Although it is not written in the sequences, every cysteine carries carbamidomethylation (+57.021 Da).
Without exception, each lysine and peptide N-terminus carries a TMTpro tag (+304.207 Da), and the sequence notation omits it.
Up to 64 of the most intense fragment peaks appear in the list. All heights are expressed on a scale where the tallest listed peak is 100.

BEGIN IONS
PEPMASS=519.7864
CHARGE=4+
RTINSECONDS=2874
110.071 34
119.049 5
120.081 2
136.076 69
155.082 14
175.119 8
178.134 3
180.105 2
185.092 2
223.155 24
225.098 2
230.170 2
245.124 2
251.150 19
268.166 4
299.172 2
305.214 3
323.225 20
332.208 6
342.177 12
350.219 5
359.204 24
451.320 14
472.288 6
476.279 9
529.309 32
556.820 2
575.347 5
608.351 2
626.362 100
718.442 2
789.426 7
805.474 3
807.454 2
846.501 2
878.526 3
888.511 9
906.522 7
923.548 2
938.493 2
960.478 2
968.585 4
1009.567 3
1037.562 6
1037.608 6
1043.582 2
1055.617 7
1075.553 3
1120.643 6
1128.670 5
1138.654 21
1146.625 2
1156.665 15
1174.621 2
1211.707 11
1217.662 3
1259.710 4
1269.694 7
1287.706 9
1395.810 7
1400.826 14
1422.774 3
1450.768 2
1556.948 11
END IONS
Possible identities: {"HIVLSGGSTMYPGLPSR": "high"}
Modifications: only the fixed ones
Chemical formula: C86[13C]7H151N23[15N]2O26S
Share of listed intensity explained: 64%
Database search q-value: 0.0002
Source protein: Actin-related protein 2 (Actr2, Q5M7U6)
Order not fixed by the main ion series: H1-G7, P15-S16
What each peak is:
- 110.071: H immonium
- 136.076: Y immonium
- 155.082: internal PG
- 175.119: y1+
- 180.105: y3++
- 185.092: internal PS
- 245.124: y2-NH3+
- 268.166: internal PGL
- 305.214: tag ion
- 342.177: y3-NH3+
- 359.204: y3+
- 472.288: y4+
- 529.309: y5+
- 608.351: y6-H2O+
- 626.362: y6+
- 789.426: y7+
- 968.585: b7+
- 1037.608: b8-H2O+
- 1055.617: b8+
- 1128.670: a9+
- 1138.654: b9-H2O+
- 1156.665: b9+
- 1259.710: a10+
- 1269.694: b10-H2O+
- 1287.706: b10+
- 1422.774: a11+
- 1450.768: b11+

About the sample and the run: The sample derives from Rattus norvegicus. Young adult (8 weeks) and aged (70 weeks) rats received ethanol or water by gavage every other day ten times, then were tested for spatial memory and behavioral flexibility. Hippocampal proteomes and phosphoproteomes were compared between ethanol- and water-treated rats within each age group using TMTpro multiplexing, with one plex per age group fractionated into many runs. The peptides result from digestion with trypsin. Instrument: Q Exactive HF.